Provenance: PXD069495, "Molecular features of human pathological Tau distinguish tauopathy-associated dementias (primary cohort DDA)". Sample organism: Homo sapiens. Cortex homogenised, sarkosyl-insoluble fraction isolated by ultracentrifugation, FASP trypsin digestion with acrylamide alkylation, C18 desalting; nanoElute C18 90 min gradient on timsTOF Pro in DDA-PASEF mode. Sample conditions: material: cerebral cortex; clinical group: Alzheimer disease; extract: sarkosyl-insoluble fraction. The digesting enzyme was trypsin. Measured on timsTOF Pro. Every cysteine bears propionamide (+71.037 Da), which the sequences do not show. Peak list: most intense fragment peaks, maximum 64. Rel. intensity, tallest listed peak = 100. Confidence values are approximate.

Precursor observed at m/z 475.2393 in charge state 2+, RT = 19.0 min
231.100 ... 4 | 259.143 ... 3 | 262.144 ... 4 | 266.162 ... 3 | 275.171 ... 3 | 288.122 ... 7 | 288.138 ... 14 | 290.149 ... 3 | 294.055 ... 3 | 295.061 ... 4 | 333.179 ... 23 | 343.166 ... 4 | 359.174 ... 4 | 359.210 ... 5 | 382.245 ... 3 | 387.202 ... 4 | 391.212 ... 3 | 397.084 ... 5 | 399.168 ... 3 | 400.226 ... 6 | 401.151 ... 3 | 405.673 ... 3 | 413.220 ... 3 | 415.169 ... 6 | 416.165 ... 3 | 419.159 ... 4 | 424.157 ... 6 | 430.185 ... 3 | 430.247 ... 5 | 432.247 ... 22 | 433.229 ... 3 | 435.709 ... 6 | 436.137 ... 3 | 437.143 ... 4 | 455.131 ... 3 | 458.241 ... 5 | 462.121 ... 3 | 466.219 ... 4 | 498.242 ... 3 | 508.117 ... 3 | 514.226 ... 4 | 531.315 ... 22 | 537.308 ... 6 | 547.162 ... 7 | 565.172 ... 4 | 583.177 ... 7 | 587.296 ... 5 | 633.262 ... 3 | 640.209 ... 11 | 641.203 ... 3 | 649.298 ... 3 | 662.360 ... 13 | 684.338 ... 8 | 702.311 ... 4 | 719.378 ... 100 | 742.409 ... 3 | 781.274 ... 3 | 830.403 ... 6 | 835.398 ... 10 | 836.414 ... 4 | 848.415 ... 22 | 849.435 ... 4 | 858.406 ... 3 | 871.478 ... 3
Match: TEGMVVADK - firm
PTMs: none | Molecular formula: C39H68N10O15S | Precursor mass error: +5.7 ppm | Bond coverage: 7 of 8 | Species: Homo sapiens | Observed mass: 948.464 Da | Peptide ends: one end was not made by the enzyme | Residues the ladder does not order: D8-K9
Peaks accounted for: y7 at 719.38 | y3 at 333.18 | y4 at 432.25 | y8 at 848.42 | y5 at 531.32 | GMV internal at 288.14 | y6 at 662.36 | b3 at 288.12 | y8-H2O at 830.40 | b2 at 231.10 | b4 at 419.16 | y2 at 262.14 | b4-H2O at 401.15 | y5(2+) at 266.16